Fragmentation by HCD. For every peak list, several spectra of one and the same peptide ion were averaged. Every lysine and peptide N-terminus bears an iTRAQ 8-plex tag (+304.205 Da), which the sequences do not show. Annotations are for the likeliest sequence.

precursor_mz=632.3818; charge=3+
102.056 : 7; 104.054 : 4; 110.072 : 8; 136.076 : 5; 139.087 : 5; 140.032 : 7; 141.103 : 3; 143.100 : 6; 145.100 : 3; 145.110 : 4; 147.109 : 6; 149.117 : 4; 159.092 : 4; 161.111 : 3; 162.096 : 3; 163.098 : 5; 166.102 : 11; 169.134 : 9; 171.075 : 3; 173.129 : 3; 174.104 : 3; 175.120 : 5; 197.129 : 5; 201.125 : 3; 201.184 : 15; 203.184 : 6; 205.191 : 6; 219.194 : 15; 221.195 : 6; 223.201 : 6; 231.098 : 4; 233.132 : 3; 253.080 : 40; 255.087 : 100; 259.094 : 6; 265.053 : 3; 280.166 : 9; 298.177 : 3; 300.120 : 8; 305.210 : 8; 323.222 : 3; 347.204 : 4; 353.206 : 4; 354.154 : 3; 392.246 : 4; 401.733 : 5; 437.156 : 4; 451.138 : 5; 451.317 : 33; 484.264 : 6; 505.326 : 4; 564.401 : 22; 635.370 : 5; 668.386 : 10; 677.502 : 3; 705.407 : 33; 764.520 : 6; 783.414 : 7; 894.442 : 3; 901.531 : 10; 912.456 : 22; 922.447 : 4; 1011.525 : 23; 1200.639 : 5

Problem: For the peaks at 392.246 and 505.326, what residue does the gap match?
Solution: Between the peaks lies a gap of 113.080, matching leucine or isoleucine (L/I), for which the residue mass is 113.084.

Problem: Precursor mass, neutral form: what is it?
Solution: Subtract 1.00728 from the m/z and multiply the result by 3: 1894.124 Da.

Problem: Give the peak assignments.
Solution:
- 102.056: immonium E
- 280.166: internal PVT-H2O
- 298.177: internal PVT
- 305.210: tag ion
- 392.246: b1
- 451.317: y1
- 505.326: b2
- 564.401: y2
- 705.407: b4
- 764.520: y4
- 901.531: b6
- 1200.639: b9-H2O

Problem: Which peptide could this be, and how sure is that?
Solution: SLEAPVTESLLK (almost certain, 99%)

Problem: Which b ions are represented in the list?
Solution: b1, b2, b4 and b6.

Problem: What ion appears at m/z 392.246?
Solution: Assignment for m/z 392.246: b1, i.e. the first residue (S), charge 1+.

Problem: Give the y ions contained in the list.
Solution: y1, y2 and y4.

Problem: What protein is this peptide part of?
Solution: N-succinylarginine dihydrolase (astB, P76216), residues 139 to 150.